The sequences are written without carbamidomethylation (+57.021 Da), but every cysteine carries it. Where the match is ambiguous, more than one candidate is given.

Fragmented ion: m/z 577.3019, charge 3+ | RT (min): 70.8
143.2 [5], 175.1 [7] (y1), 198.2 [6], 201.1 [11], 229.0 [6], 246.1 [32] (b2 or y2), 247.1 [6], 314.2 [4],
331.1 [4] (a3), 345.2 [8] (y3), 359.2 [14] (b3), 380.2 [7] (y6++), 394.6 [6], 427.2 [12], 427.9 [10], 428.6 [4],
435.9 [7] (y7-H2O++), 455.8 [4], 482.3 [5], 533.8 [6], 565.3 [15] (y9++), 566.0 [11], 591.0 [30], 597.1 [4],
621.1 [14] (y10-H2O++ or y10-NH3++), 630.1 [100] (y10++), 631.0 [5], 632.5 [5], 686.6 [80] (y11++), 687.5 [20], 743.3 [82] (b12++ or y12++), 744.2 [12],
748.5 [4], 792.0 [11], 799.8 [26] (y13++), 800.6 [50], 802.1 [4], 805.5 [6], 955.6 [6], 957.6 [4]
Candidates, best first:
* MNIIEQLEREEVAR [0.99]
Mods: none
Molecular formula: C72H124N22O25S
Calculated mass: 1728.8829 Da
Intensity explained: 61%
Backbone bonds with an ion: 7 of 13
From protein: Large ribosomal subunit protein bL19 (rplS, A9W963)
Precursor neutral mass: 1728.884 Da

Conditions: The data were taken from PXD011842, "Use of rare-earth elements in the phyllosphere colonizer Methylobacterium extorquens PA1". The sample was obtained from Methylorubrum extorquens PA1. Sample details: strain: PA1; material: bacterial cells. Proteins were proteolysed with trypsin. Mass spectrometer: Orbitrap Fusion. Fragmentation method: HCD. Low-resolution MS/MS; allow 0.5 m/z on fragment masses.